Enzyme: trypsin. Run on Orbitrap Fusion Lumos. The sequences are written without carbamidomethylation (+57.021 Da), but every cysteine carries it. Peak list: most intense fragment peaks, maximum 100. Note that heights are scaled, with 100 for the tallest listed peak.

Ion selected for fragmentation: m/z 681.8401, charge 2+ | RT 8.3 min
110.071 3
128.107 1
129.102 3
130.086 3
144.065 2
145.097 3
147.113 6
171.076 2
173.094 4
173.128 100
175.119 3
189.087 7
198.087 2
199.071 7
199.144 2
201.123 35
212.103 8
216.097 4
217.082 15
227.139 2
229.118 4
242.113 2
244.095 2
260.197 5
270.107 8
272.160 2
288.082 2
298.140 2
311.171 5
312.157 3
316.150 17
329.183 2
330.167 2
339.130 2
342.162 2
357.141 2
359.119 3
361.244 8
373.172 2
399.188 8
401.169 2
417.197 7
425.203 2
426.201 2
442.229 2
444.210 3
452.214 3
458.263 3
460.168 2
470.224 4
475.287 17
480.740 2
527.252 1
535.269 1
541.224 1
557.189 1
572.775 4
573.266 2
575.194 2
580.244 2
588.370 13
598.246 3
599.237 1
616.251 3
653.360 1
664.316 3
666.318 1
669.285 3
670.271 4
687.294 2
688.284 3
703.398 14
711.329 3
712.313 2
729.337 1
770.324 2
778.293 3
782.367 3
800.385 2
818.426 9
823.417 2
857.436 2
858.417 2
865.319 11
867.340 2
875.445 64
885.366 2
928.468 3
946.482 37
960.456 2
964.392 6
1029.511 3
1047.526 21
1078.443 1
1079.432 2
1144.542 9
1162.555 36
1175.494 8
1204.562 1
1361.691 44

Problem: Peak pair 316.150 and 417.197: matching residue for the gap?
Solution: Spacing 101.047 -> threonine (T), residue mass 101.048.

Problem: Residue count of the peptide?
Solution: It contains 13 residues.

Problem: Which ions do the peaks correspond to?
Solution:
147.113	y1 +K
260.197	y2 +I
361.244	y3 +T
475.287	y4 +N
588.370	y5 +I
703.398	y6 +D
818.426	y7 +D
875.445	y8 +G
946.482	y9 +A
1047.526	y10 +T
1162.555	y11 +D
201.123	b2 +SL
316.150	b3 +D
417.197	b4 +T
129.102	y1-H2O
130.086	y1-NH3
458.263	y4-NH3
857.436	y8-H2O
858.417	y8-NH3
928.468	y9-H2O
1029.511	y10-H2O
1144.542	y11-H2O
572.775	y11-H2O^2
573.266	y11-NH3^2
298.140	b3-H2O
399.188	b4-H2O
470.224	b5-H2O
173.128	a2
145.097	TA-CO internal
173.094	TA internal
189.087	DT-CO internal
198.087	NT-H2O internal
199.071	DT-H2O internal
216.097	NT internal
217.082	DT internal
229.118	LD internal
288.082	GDD internal
311.171	INT-H2O internal
312.157	LDT-H2O internal
329.183	INT internal
330.167	LDT internal
359.119	AGDD internal
401.169	GDDI internal
444.210	DINT internal

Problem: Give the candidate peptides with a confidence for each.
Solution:
1) SLDTAGDDINTIK (99%)